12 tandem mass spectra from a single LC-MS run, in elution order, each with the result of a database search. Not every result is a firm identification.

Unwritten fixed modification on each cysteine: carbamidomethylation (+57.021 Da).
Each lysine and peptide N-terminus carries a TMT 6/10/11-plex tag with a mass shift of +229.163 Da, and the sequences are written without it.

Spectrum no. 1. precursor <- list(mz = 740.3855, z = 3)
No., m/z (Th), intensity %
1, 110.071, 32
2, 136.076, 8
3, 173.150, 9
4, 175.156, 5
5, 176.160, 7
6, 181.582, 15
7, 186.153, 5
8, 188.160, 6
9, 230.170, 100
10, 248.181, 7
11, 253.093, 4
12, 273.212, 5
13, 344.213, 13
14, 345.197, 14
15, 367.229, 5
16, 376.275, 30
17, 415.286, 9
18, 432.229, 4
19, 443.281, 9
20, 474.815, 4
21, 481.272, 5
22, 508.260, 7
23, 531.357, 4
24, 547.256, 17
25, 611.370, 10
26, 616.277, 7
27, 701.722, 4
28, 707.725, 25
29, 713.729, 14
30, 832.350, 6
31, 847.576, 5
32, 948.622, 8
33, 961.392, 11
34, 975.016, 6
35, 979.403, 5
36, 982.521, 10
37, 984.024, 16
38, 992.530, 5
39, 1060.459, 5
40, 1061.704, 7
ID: DSDSS(+79.97)EQ(+0.98)VLTNKK, probability 85%; another sequence or form, probability 15%
Formula: C82[13C]12H159N19[15N]3O36P
Calculated monoisotopic mass: 2218.1339 Da
Error: +0.4 ppm
Intensity explained: 53%
Assignments: y1 +K 376.275, y3 +NK 847.576, y4 +T 948.622, y4++ 474.815, y5 +L 1061.704, y5++ 531.357, b1 +D 345.197, b2 +S 432.229, b3 +D 547.256, b4-H2O 616.277, b6-H3PO4 832.350, b7-H3PO4 961.392, b8-H3PO4 1060.459, prec-H3PO4+++ 707.725, intact tag 230.170

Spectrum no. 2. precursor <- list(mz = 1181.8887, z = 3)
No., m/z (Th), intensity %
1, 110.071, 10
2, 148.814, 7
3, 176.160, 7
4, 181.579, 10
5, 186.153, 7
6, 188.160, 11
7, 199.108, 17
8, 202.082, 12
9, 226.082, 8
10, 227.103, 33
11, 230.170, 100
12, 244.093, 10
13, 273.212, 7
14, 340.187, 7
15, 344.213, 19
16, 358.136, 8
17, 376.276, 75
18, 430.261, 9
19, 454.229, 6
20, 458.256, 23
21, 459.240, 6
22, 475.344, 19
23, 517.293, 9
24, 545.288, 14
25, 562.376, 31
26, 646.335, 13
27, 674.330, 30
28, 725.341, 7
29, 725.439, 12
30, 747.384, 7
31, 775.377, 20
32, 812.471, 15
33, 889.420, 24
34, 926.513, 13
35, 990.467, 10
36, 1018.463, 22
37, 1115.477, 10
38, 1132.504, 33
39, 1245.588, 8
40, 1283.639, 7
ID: NNSETNENISESNSGNPELNNENSYSVK picked at isotope +1, probability 95%
Formula: C138[13C]8H230N40[15N]2O60
Calculated monoisotopic mass: 3541.6447 Da
Intensity explained: 90%
Assignments: y1 +K 376.276, y2 +V 475.344, y3 +S 562.376, y4 +Y 725.439, y5 +S 812.471, y6 +N 926.513, y9 +NNE 1283.639, b1 +N 344.213, b2 +N 458.256, b3 +S 545.288, b4 +E 674.330, b5 +T 775.377, b6 +N 889.420, b7 +E 1018.463, b8 +N 1132.504, b9 +I 1245.588, b8-NH3 1115.477, a2 430.261, a3 517.293, a4 646.335, a5 747.384, a7 990.467, internal-PE-CO 199.108, internal-NS 202.082, internal-NE-H2O 226.082, internal-PE 227.103, internal-NE 244.093, internal-PEL 340.187, internal-NEN 358.136, internal-NPEL 454.229, intact tag 230.170

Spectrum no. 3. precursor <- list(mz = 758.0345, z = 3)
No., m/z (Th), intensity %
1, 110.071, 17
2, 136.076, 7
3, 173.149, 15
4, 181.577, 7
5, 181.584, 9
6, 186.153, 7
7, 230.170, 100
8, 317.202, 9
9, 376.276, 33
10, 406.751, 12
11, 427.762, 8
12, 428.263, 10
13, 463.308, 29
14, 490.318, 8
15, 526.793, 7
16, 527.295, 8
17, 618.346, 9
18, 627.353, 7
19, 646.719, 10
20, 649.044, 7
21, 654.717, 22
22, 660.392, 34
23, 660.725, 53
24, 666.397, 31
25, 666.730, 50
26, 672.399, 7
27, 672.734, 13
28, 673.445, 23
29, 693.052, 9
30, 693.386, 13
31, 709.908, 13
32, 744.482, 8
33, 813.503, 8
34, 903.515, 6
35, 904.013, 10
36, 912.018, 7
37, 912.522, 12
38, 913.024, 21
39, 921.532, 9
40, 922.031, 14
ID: SVGS(+79.97)RRES(+79.97)LS(+79.97)APISK, probability 85%; S(+79.97)VGSRRES(+79.97)LS(+79.97)APISK, probability 5%
Positional isomers that this scan does not fully resolve.
Formula: C81[13C]8H159N24[15N]2O36P3
Calculated monoisotopic mass: 2271.0832 Da
Error: -0.7 ppm
Intensity explained: 32%
Assignments for the first candidate: y1 +K 376.276, y2 +S 463.308, y4 +PI 673.445, y5 +A 744.482, b1 +S 317.202, y6-H3PO4 813.503, b6-H3PO4++ 427.762, intact tag 230.170

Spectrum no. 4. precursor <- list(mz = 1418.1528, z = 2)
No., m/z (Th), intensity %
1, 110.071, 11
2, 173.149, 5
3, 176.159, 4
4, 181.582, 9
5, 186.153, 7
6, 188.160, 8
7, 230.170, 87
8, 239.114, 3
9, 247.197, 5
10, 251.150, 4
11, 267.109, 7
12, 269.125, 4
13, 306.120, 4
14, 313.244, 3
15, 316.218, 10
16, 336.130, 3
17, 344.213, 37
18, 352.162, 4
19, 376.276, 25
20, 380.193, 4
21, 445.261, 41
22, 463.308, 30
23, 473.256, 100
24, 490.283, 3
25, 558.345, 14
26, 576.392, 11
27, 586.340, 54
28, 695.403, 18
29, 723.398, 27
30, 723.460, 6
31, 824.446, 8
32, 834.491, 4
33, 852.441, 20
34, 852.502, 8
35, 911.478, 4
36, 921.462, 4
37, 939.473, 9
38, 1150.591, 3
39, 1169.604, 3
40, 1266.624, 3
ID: NELHESPGNTYDS(+79.97)NDEFLSK picked at isotope +1, probability 70%; NELHESPGNTY(+79.97)DSNDEFLSK picked at isotope +1, probability 15%; NELHESPGNT(+79.97)YDSNDEFLSK picked at isotope +1, probability 10%
Positional isomers that this scan does not fully resolve.
Assignments for the first candidate: y1 +K 376.276, y2 +S 463.308, y3 +L 576.392, y4 +F 723.460, y5 +E 852.502, b1 +N 344.213, b2 +E 473.256, b3 +L 586.340, b4 +H 723.398, b5 +E 852.441, b6 +S 939.473, y5-H2O 834.491, y8-H3PO4 1150.591, b6-H2O 921.462, a1 316.218, a2 445.261, a3 558.345, a4 695.403, a5 824.446, a6 911.478, internal-HE-CO 239.114, internal-LH 251.150, internal-HE 267.109, internal-PGN 269.125, internal-ELH 380.193, immonium H 110.071, intact tag 230.170

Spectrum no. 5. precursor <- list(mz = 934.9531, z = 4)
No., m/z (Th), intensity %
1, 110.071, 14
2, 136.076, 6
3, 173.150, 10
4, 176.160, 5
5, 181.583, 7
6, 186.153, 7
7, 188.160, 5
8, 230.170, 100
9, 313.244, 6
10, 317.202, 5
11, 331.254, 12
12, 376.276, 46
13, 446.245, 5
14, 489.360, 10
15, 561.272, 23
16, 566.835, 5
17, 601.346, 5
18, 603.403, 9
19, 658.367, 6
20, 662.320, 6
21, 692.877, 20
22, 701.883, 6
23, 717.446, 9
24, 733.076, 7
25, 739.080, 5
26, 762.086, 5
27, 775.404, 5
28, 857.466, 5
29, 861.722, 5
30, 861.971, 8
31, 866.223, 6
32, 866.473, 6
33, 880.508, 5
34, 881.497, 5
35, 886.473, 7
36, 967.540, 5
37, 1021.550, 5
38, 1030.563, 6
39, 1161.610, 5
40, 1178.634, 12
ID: SEDTLKS(+79.97)NS(+79.97)PLKEDS(+79.97)PNSYNNIK, probability 95%
Formula: C140[13C]16H257N34[15N]4O60P3
Calculated monoisotopic mass: 3735.7858 Da
Error: -0.7 ppm
Intensity explained: 62%
Assignments: y1 +K 376.276, y2 +I 489.360, y3 +N 603.403, y4 +N 717.446, y5 +Y 880.508, y6 +S 967.540, y8 +PN 1178.634, b1 +S 317.202, b2 +E 446.245, b3 +D 561.272, b4 +T 662.320, b5 +L 775.404, b6++ +K 566.835, y8-NH3 1161.610, b7-H3PO4++ 601.346, b8-H3PO4++ 658.367, immonium Y 136.076, intact tag 230.170

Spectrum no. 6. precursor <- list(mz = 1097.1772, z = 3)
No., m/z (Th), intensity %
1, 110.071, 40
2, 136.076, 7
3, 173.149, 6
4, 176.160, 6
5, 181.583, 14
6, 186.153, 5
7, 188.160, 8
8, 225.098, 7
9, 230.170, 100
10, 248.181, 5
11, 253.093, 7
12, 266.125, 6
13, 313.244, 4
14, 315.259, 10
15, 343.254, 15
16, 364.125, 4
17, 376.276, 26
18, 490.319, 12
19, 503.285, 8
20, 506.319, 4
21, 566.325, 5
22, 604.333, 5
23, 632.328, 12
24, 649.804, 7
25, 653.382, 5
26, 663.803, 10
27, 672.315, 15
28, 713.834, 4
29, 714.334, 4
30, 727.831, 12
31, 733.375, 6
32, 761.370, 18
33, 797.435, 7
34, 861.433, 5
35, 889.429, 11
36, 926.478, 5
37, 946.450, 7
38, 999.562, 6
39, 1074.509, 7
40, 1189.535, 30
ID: LCEEQGQDHQISIAS(+79.97)LEDEGSYNK picked at isotope +1, probability 55%; LCEEQGQDHQIS(+79.97)IASLEDEGSYNK picked at isotope +1, probability 40%
Positional isomers that this scan does not fully resolve.
Assignments for the first candidate: y1 +K 376.276, y2 +N 490.319, y3 +Y 653.382, y5 +GS 797.435, y6 +E 926.478, b1 +L 343.254, b2 +C 503.285, b3 +E 632.328, b4 +E 761.370, b5 +Q 889.429, b6 +G 946.450, b7 +Q 1074.509, b8 +D 1189.535, b9++ +H 663.803, b10++ +Q 727.831, a1 315.259, a3 604.333, a4 733.375, a5 861.433, internal-DH-CO 225.098, internal-DH 253.093, internal-HQ 266.125, immonium H 110.071, immonium Y 136.076, intact tag 230.170

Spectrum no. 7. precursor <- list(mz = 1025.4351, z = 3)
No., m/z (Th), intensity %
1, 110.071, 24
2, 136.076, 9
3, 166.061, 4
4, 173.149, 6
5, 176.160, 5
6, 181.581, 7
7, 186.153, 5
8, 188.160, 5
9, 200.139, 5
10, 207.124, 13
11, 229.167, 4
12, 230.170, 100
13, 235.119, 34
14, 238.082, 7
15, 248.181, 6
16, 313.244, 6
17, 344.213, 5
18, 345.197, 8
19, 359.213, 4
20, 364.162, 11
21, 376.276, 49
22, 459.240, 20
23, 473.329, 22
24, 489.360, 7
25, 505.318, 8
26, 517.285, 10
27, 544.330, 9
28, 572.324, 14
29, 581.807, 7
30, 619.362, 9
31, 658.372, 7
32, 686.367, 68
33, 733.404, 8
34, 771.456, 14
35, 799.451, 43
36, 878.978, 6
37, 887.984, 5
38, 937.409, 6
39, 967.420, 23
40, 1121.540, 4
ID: DNINIPHEIS(+79.97)NSNSS(+79.97)S(+79.97)YNNEK, probability 5%; DNINIPHEIS(+79.97)NSNS(+79.97)SS(+79.97)YNNEK, probability 5%; DNINIPHEIS(+79.97)NS(+79.97)NSSS(+79.97)YNNEK, probability 5%; DNINIPHEIS(+79.97)NSNS(+79.97)S(+79.97)SYNNEK, probability 5%; another sequence or form, probability 80%
Positional isomers that this scan does not fully resolve.
Assignments for the first candidate: y1 +K 376.276, y2 +E 505.318, y3 +N 619.362, y4 +N 733.404, b1 +D 345.197, b2 +N 459.240, b3 +I 572.324, b4 +N 686.367, b5 +I 799.451, b7++ +PH 517.285, b8++ +E 581.807, a3 544.330, a4 658.372, a5 771.456, internal-PH-CO 207.124, internal-PH 235.119, internal-PHE 364.162, immonium H 110.071, immonium Y 136.076, intact tag 230.170

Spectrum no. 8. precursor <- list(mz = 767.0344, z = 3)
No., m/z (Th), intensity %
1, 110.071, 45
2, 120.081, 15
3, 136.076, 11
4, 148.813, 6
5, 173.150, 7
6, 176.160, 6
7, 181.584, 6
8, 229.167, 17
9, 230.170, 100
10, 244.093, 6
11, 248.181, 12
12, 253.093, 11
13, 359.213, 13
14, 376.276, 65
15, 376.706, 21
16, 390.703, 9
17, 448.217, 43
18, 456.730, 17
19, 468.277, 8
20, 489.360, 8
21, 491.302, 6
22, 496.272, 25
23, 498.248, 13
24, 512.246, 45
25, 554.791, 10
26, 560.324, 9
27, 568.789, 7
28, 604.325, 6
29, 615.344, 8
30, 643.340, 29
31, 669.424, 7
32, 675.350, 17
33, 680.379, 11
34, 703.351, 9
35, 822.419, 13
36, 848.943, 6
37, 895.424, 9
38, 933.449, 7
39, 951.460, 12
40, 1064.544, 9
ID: EHFHDQIIEFDS(+79.97)DK picked at isotope +1, probability 99%
Formula: C94[13C]8H151N22[15N]2O34P
Calculated monoisotopic mass: 2297.0771 Da
Intensity explained: 74%
Assignments: y1 +K 376.276, y2 +D 491.302, b1 +E 359.213, b2 +H 496.272, b3 +F 643.340, b4++ +H 390.703, b5 +D 895.424, b5++ 448.217, b6++ +Q 512.246, b7++ +I 568.789, y3-H3PO4 560.324, y4-H3PO4 675.350, y5-H3PO4 822.419, y6-H3PO4 951.460, y7-H3PO4 1064.544, a2 468.277, a3 615.344, internal-DQ 244.093, internal-HD 253.093, immonium H 110.071, immonium F 120.081, intact tag 230.170

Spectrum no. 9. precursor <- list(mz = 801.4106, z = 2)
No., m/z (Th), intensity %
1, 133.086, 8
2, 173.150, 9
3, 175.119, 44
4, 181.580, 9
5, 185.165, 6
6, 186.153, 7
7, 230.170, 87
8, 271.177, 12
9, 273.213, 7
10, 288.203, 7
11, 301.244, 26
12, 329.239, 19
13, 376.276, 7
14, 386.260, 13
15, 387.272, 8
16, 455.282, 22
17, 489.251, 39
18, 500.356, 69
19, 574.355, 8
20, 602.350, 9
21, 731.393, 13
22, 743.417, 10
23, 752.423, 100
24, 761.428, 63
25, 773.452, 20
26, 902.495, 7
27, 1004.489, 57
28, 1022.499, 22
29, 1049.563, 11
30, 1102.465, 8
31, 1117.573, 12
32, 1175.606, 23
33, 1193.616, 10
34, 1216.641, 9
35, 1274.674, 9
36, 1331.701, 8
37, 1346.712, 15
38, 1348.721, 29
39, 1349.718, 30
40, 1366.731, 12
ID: VGSFQ(+0.98)GT(+79.97)DIVIR, probability 70%; another sequence or form, probability 30%
Assignments: y1 +R 175.119, y2 +I 288.203, y3 +V 387.272, y4 +I 500.356, b1 +V 329.239, b2 +G 386.260, b8 1102.465, y2-NH3 271.177, y11-H3PO4 1175.606, b3-H2O 455.282, b4-H2O 602.350, b5-H2O 731.393, b8-H3PO4 1004.489, b9-H3PO4 1117.573, b10-H3PO4 1216.641, a1 301.244, prec-H3PO4++ 752.423, intact tag 230.170

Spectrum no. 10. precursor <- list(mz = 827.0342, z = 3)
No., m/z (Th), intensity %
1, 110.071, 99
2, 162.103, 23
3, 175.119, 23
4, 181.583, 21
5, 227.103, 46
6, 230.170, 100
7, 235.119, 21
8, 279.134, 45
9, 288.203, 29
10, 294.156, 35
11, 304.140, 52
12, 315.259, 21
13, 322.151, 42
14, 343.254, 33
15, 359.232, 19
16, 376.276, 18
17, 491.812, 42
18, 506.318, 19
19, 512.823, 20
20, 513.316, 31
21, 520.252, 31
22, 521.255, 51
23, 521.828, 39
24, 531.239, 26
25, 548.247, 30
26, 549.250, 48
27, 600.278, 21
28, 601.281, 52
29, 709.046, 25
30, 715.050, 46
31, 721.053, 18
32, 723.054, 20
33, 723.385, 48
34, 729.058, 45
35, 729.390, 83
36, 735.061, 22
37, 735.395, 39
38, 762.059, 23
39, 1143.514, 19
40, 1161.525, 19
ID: LYS(+79.97)GT(+79.97)S(+79.97)DEDLRSLRELR, probability 40%; LYS(+79.97)GTS(+79.97)DEDLRS(+79.97)LRELR, probability 15%; LYSGT(+79.97)S(+79.97)DEDLRS(+79.97)LRELR, probability 5%; LYS(+79.97)GT(+79.97)SDEDLRS(+79.97)LRELR, probability 5%; another sequence or form, probability 35%
Positional isomers that this scan does not fully resolve.
Assignments for the first candidate: y1 +R 175.119, y2 +L 288.203, y8++ 521.828, b1 +L 343.254, b2 +Y 506.318, y8-H2O++ 512.823, y8-NH3++ 513.316, a1 315.259, intact tag 230.170

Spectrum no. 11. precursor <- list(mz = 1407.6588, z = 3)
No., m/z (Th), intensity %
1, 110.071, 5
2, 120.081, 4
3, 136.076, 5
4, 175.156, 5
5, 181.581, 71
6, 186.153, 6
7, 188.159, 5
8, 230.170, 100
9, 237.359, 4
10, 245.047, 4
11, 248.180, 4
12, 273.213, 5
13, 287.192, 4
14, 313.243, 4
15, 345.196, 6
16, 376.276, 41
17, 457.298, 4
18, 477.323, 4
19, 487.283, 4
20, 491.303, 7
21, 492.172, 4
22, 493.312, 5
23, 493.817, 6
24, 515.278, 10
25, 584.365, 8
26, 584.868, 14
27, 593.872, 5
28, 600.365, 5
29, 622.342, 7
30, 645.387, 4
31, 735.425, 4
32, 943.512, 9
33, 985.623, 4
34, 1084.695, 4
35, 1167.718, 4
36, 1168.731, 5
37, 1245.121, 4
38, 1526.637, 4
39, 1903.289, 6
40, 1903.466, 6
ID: GNNIKVT(+79.97)PIYDNDIIEIS(+79.97)DEDES(+79.97)VNLMDK, probability 40%; GNNIKVT(+79.97)PIY(+79.97)DNDIIEISDEDES(+79.97)VNLMDK, probability 35%; GNNIKVT(+79.97)PIY(+79.97)DNDIIEIS(+79.97)DEDESVNLMDK, probability 10%
Positional isomers that this scan does not fully resolve.
Assignments for the first candidate: y1 +K 376.276, y2 +D 491.303, y3 +M 622.342, y4 +L 735.425, b1 +G 287.192, b3 +NN 515.278, b5 +IK 985.623, b5++ 493.312, b6 +V 1084.695, b7-H3PO4 1167.718, b7-H3PO4++ 584.365, a3 487.283, immonium Y 136.076, intact tag 230.170, b5++ iso1 493.817, b7-H3PO4 iso1 1168.731

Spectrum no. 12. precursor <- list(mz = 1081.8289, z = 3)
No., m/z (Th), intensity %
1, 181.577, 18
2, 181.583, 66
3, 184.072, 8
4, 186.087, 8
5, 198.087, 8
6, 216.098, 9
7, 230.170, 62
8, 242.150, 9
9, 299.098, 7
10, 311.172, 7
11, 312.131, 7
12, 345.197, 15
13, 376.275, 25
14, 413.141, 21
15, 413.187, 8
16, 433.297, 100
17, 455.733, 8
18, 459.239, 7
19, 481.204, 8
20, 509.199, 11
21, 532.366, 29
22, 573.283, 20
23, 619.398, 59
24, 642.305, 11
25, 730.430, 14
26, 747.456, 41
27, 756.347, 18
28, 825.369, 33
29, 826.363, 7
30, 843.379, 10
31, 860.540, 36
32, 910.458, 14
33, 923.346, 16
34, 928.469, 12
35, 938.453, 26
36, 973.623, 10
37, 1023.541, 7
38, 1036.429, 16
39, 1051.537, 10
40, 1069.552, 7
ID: DNNS(+79.97)NSIIANS(+79.97)QINS(+79.97)NDILQSVGK, probability 70%; DNNS(+79.97)NS(+79.97)IIANSQINS(+79.97)NDILQSVGK, probability 15%; DNNS(+79.97)NS(+79.97)IIANS(+79.97)QINSNDILQSVGK, probability 15%
Positional isomers that this scan does not fully resolve.
Assignments for the first candidate: y1 +K 376.275, y2 +G 433.297, y3 +V 532.366, y4 +S 619.398, y5 +Q 747.456, y6 +L 860.540, y7 +I 973.623, b1 +D 345.197, b2 +N 459.239, b3 +N 573.283, y5-NH3 730.430, b4-H3PO4 642.305, b5-H3PO4 756.347, b6-H3PO4 843.379, b6-H2O 923.346, b7-H2O 1036.429, b8-H3PO4 1069.552, internal-AN 186.087, internal-QS-H2O 198.087, internal-QS 216.098, internal-QI 242.150, intact tag 230.170

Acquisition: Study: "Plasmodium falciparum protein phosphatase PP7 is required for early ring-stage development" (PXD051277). Sample: Plasmodium falciparum 3D7. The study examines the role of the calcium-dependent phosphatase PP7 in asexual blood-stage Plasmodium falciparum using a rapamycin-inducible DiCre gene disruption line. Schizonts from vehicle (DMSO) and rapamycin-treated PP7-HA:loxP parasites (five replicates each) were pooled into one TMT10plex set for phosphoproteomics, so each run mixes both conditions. The sample: strain: 3D7 DiCre PP7-HA:loxP; material: schizonts (saponin-lysed parasite pellet); medium: RPMI 1640 with Albumax II in human erythrocytes; extract: SMOAC phosphopeptide enrichment, basic reversed-phase fractionation; tmt channels: vehicle (DMSO) vs rapamycin-induced PP7 disruption, 5 each; fraction: fraction 4. The digestion used trypsin. Run on Orbitrap Eclipse, fragmented with HCD.